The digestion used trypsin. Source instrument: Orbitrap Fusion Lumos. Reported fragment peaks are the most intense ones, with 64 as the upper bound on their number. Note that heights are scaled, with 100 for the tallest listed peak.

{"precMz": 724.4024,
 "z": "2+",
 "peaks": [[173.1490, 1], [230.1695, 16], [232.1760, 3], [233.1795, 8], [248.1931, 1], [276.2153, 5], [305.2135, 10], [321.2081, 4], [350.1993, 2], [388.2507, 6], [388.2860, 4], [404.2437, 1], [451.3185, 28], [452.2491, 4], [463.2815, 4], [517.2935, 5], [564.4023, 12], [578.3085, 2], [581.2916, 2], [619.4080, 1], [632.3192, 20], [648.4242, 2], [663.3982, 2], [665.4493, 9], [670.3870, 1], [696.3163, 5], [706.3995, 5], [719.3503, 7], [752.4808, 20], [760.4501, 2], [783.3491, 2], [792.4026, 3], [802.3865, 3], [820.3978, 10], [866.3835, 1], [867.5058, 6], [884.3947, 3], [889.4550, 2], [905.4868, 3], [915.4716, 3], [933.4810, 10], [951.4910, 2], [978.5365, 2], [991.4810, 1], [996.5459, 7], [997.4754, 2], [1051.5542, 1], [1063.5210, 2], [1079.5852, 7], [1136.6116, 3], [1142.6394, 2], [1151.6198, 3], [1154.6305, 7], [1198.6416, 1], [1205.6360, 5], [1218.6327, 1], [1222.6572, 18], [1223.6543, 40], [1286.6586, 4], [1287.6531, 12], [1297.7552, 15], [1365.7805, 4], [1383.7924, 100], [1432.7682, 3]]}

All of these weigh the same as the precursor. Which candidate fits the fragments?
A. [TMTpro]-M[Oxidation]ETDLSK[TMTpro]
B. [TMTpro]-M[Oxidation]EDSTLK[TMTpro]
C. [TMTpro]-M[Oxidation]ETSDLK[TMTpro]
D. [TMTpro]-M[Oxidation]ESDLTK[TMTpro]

Option B, [TMTpro]-M[Oxidation]EDSTLK[TMTpro].

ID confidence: secure, 99%
Matched peaks:
451.3185	y1+ +K[TMTpro]
564.4023	y2+ +L
665.4493	y3+ +T
752.4808	y4+ +S
867.5058	y5+ +D
996.5459	y6+ +E
452.2491	b1+ +[TMTpro]-M[Oxidation]
581.2916	b2+ +E
696.3163	b3+ +D
783.3491	b4+ +S
884.3947	b5+ +T
997.4754	b6+ +L
648.4242	y3-NH3+
978.5365	y6-H2O+
517.2935	b2-CH4SO+
632.3192	b3-CH4SO+
719.3503	b4-CH4SO+
820.3978	b5-CH4SO+
866.3835	b5-H2O+
933.4810	b6-CH4SO+
305.2135	cleaved tag